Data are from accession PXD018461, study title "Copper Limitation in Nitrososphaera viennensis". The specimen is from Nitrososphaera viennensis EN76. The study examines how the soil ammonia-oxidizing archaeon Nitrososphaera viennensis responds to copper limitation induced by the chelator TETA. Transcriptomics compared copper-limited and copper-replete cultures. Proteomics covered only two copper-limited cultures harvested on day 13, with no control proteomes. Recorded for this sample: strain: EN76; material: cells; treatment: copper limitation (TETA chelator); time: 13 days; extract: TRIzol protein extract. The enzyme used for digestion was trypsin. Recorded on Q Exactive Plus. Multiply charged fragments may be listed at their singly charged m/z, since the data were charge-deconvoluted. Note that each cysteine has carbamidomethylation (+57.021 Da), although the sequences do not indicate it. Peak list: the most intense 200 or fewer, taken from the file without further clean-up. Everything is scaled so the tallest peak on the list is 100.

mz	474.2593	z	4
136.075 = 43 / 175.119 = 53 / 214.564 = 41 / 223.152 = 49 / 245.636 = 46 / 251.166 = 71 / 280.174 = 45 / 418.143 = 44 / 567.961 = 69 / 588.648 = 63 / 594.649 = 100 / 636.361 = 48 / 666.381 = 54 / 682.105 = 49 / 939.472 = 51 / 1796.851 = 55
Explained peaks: [(175.119, "y1"), (251.166, "y4 2+"), (636.361, "y11 2+")]
Shortlist:
1) LGVSHEKADDLIDVARR [0.60]